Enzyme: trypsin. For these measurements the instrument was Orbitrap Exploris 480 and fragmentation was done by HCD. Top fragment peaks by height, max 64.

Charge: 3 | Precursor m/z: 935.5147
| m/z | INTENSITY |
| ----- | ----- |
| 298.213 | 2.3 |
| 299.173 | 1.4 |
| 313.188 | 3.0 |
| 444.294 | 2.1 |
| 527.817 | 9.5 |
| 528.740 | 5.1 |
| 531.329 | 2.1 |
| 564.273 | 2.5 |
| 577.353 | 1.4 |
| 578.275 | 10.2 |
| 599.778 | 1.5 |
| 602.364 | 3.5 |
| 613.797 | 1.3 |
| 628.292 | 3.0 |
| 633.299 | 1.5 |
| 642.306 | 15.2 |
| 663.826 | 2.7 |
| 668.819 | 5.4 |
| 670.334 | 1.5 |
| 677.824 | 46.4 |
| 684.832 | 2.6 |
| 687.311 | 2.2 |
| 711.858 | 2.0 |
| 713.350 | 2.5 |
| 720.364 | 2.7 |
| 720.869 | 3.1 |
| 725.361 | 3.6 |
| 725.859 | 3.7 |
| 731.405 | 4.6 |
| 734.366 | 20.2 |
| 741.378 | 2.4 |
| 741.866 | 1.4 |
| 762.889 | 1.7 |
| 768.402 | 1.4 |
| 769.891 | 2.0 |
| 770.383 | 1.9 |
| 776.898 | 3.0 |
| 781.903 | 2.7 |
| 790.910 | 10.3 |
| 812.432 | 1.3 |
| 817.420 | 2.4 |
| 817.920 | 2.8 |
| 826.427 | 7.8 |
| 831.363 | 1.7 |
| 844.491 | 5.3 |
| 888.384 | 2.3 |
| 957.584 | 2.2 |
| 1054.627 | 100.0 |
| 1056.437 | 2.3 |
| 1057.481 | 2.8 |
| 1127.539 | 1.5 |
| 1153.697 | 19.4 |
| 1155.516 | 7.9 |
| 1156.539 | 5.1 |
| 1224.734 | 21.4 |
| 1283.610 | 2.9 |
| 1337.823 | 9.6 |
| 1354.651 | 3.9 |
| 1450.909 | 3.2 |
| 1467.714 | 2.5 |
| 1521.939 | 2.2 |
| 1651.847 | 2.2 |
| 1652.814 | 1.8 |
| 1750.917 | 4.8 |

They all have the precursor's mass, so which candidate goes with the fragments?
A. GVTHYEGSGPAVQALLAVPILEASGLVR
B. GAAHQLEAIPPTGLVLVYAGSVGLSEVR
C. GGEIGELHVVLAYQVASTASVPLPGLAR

Result: A, GVTHYEGSGPAVQALLAVPILEASGLVR.

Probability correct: 0.99
Interpreted peaks:
444.294 → y4
531.329 → y5
602.364 → y6
731.405 → y7
844.491 → y8
1054.627 → y10
527.817 → y10^2+
1153.697 → y11
577.353 → y11^2+
1224.734 → y12
1337.823 → y13
1450.909 → y14
1521.939 → y15
687.311 → b6
831.363 → b8
888.384 → b9
528.740 → b11^2+
578.275 → b12^2+
1283.610 → b13
642.306 → b13^2+
1354.651 → b14
677.824 → b14^2+
1467.714 → b15
734.366 → b15^2+
790.910 → b16^2+
1651.847 → b17
826.427 → b17^2+
1750.917 → b18
633.299 → b13-H2O^2+
668.819 → b14-H2O^2+
725.361 → b15-H2O^2+
725.859 → b15-NH3^2+
781.903 → b16-H2O^2+
817.420 → b17-H2O^2+
817.920 → b17-NH3^2+
298.213 → int(ALL)
299.173 → int(AVQ)
313.188 → int(QAL)